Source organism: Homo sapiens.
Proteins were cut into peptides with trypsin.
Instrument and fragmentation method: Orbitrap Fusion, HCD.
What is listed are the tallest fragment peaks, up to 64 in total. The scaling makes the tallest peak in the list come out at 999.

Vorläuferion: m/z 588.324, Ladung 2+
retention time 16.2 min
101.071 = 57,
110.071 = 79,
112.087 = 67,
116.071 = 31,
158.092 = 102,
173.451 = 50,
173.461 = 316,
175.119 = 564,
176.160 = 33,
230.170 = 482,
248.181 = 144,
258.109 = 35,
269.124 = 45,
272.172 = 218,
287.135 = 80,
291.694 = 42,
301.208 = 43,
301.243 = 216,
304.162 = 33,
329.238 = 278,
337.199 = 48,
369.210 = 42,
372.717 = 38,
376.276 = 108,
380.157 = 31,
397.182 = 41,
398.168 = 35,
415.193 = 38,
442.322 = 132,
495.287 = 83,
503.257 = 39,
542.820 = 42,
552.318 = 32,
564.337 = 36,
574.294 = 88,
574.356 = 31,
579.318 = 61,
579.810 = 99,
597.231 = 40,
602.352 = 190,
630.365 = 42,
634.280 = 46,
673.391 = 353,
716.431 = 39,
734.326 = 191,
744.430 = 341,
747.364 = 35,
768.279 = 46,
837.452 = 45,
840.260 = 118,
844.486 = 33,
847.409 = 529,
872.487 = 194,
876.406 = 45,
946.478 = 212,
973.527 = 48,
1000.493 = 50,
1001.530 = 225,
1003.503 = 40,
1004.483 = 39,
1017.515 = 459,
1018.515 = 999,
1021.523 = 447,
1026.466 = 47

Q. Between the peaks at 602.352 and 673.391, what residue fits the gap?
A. The spacing comes out at 71.039. That corresponds to alanine (A), residue mass 71.037.

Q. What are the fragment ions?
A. 175.119 y1, 304.162 y2, 503.257 y4, 574.294 y5, 734.326 y6, 847.409 y7, 329.238 b1, 442.322 b2, 602.352 b3, 673.391 b4, 744.430 b5, 872.487 b6, 1001.530 b7, 158.092 y1-NH3, 287.135 y2-NH3, 415.193 y3-NH3, 301.243 a1, 574.356 a3, 716.431 a5, 844.486 a6, 579.318 prec-H2O++, 579.810 prec-NH3++, 258.109 int. QE, 101.071 immonium Q, 112.087 immonium R-NH3, 230.170 cleaved tag

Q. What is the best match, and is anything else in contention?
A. [TMT6plex]-VLC[Carbamidomethyl]AAQER (secure, 99%)

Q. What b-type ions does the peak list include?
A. b1, b2, b3, b4, b5, b6 and b7.